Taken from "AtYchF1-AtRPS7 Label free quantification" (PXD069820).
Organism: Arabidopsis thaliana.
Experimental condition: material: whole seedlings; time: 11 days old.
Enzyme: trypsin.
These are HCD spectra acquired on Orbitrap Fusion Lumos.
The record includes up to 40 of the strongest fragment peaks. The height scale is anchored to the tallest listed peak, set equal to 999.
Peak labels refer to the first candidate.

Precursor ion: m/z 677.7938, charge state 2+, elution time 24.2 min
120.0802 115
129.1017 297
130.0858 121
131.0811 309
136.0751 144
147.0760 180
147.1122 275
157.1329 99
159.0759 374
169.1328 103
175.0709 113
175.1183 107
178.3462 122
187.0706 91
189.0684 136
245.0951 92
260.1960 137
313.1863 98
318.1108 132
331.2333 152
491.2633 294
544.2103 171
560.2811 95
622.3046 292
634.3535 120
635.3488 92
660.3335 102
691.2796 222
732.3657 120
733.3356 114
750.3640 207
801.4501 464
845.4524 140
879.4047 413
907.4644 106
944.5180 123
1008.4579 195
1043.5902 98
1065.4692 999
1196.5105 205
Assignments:
| m/z | ion |
|---|---|
| 147.1122 | y1 |
| 260.1960 | y2 |
| 331.2333 | y3 |
| 491.2633 | y4 |
| 622.3046 | y5 |
| 750.3640 | y6 |
| 879.4047 | y7 |
| 1065.4692 | y9 |
| 1196.5105 | y10 |
| 159.0759 | b2 |
| 129.1017 | y1-H2O |
| 130.0858 | y1-NH3 |
| 733.3356 | y6-NH3 |
| 131.0811 | a2 |
| 187.0706 | internal-GE |
| 189.0684 | internal-MG |
| 318.1108 | internal-MGE |
Possible peptides: {"SAMGEEQMC(+57.02)ALK": "99%"}
Mods: carbamidomethylation on C9 | Calculated monoisotopic mass: 1353.5727 Da | Error: +0.3 ppm | Observed mass: 1353.573 Da | Peptide ends: one end was not made by the enzyme | Residues the ladder does not order: S1-A2, G4-E5